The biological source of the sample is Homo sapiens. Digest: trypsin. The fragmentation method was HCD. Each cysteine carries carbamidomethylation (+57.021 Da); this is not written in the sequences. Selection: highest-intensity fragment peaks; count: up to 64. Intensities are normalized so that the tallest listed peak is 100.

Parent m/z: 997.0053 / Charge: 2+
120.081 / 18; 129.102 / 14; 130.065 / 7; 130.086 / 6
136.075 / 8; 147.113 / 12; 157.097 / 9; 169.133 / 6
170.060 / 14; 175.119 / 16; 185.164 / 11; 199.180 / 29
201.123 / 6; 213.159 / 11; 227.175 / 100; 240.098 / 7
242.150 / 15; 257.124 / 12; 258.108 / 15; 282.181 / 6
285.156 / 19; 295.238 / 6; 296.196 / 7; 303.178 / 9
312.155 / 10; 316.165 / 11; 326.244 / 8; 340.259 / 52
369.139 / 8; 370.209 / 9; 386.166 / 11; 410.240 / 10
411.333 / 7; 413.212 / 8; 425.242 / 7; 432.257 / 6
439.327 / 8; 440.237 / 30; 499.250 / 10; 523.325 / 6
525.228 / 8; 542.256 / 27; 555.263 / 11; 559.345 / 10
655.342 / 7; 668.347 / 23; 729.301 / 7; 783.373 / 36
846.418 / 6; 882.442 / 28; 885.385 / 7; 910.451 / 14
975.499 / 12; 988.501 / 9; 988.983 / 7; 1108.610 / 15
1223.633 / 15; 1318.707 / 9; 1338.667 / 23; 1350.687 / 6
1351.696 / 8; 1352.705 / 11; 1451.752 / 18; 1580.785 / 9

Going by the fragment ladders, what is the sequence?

With m/z 997.0053 and charge 2+, the precursor has a neutral mass of 1991.996 Da.

y ladder from the C-terminus, baseline water + proton = 19.018:
y1 175.119: +156.101 = R
y2 303.178: +128.059 = Q
y3 440.237: +137.059 = H
y4 555.263: +115.026 = D
y5 668.347: +113.084 = L/I
y6 783.373: +115.026 = D
y7 882.442: +99.069 = V
y9 1108.610: +226.168 = a mass that would fit L/I + L/I
y10 1223.633: +115.023 = D
y11 1338.667: +115.034 = D
y12 1451.752: +113.085 = L/I
y13 1580.785: +129.033 = E
Step from the final y ion to the whole peptide (MH+): 412.22 = an unresolved gap

Take a proton (1.007) as the start and read the b series from the N-terminus:
b(n) 157.097: +156.090 = a gap that may be R, or G + V (this step gives no order)
b(n) 285.156: +128.059 = Q
b(n) 413.212: +128.056 = Q
b(n) 542.256: +129.044 = E
b(n) 655.342: +113.086 = L/I
b(n) 885.385: +230.043 = a mass that would fit D + D

Sequence with mass gaps: [gap 156.090]QQELDD[gap 226.168]VDLDHQR. Mass does not tell L from I, so L stands for either.

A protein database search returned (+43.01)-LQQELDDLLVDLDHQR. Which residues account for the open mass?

- (+43.01)-L: calculated 156.090, observed 156.090
- LL: calculated 226.168, observed 226.168
Its calculated mass is 1991.991 Da, and the precursor gives 1991.996.

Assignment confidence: good
Annotated peaks:
y1 175.119
y2 303.178
y3 440.237
y4 555.263
y5 668.347
y6 783.373
y7 882.442
y9 1108.610
y10 1223.633
y11 1338.667
y12 1451.752
y13 1580.785
b1 157.097
b2 285.156
b3 413.212
b4 542.256
b5 655.342
b7 885.385
y14-17^2 846.418
y15-17^2 910.451
b4-17 525.228
a1 129.102
int LV-28 185.164
int LL-28 199.180
int LV 213.159
int LL 227.175
int QE-18 240.098
int QQ 257.124
int QE 258.108
int LLV 326.244
int QQE 386.166
int QQEL 499.250